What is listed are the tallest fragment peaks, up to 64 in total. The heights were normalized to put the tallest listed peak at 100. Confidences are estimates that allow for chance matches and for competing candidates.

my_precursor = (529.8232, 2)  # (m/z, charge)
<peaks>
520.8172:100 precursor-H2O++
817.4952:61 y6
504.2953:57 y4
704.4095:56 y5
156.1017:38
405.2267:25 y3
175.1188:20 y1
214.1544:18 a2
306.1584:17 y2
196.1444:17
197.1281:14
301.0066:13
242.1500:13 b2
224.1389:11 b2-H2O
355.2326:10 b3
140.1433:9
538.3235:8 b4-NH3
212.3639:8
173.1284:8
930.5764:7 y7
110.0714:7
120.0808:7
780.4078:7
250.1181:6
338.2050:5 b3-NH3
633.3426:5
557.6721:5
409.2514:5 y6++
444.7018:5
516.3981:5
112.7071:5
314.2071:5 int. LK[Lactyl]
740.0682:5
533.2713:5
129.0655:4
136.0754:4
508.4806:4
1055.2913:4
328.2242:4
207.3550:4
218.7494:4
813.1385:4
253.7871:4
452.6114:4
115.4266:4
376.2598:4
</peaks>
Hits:
1. QLLK[Lactyl]VVMR, probability 0.90
Formula: C47H87N13O12S; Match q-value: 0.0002; Protein match: Translation elongation factor 2 (LOC113213389, A0A6J1T4J1); Measured neutral mass: 1057.632 Da

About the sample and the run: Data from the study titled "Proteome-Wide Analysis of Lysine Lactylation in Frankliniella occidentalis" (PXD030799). Sample organism: Frankliniella sp. BIOUG14947-G11. The sample: material: whole insect; extract: anti-lactyllysine immunoaffinity enrichment. Digested with trypsin. The peptide ions were fragmented by HCD; the mass spectrometer was Q Exactive HF.